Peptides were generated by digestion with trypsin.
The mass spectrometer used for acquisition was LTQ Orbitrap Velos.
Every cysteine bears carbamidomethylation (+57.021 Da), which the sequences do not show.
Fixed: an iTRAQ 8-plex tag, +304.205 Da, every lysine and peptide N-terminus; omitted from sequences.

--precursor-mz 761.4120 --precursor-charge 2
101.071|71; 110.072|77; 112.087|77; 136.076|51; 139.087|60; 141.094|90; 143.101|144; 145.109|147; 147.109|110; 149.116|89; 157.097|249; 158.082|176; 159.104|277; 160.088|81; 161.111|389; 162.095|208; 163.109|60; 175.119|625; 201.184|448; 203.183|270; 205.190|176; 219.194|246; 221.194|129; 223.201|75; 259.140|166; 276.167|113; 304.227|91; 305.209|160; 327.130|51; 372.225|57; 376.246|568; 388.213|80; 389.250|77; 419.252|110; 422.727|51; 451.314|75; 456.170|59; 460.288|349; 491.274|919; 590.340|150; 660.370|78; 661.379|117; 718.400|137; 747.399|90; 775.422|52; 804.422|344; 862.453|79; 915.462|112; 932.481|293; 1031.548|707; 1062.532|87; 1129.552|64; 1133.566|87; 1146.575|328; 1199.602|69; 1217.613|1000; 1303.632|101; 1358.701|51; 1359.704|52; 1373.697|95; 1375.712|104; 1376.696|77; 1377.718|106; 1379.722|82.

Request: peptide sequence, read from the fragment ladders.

A precursor at m/z 761.4120 with charge 2+ means a neutral mass of 1520.809 Da.

y ladder as read from the C-terminus, with water plus a proton (19.018) as the base:
y1 175.119: +156.101 = R
y2 276.167: +101.048 = T
y3 389.250: +113.083 = L/I
y4 460.288: +71.038 = A
y6 660.370: +200.082 = perhaps A + E (order unknown)
y7 747.399: +87.029 = S
y8 804.422: +57.023 = G
y9 932.481: +128.059 = Q
y10 1031.548: +99.067 = V
y11 1146.575: +115.027 = D
The whole peptide (MH+) lies 375.24 above the last y ion, matching A with the terminal +304.21

b-ion ladder, read starting at the N-terminus, from a single proton (1.007):
b1 376.246: +375.239 = A with the terminal +304.21
b2 491.274: +115.028 = D
b3 590.340: +99.066 = V
b4 718.400: +128.060 = Q
b5 775.422: +57.022 = G
b6 862.453: +87.031 = S
b8 1062.532: +200.079 = perhaps A + E (order unknown)
b9 1133.566: +71.034 = A
Last b ion to whole peptide (MH+, less water): 370.24 = an open gap

These steps get as far as ADVQGS(200.079 Da)ALTR, leaving the gaps open. Any L could be I.

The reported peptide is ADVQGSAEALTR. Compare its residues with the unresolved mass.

AE weighs 200.080, for the gap of 200.079.
Its calculated mass is 1520.810 Da, and the precursor gives 1520.809.

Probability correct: 99%
Fragment assignments:
| m/z | ion |
|---|---|
| 101.071 | immonium Q |
| 112.087 | immonium R-NH3 |
| 175.119 | y1 |
| 259.140 | y2-NH3 |
| 276.167 | y2 |
| 372.225 | y3-NH3 |
| 376.246 | b1 |
| 389.250 | y3 |
| 460.288 | y4 |
| 491.274 | b2 |
| 590.340 | b3 |
| 660.370 | y6 |
| 718.400 | b4 |
| 747.399 | y7 |
| 775.422 | b5 |
| 804.422 | y8 |
| 862.453 | b6 |
| 915.462 | y9-NH3 |
| 932.481 | y9 |
| 1031.548 | y10 |
| 1062.532 | b8 |
| 1129.552 | y11-NH3 |
| 1133.566 | b9 |
| 1146.575 | y11 |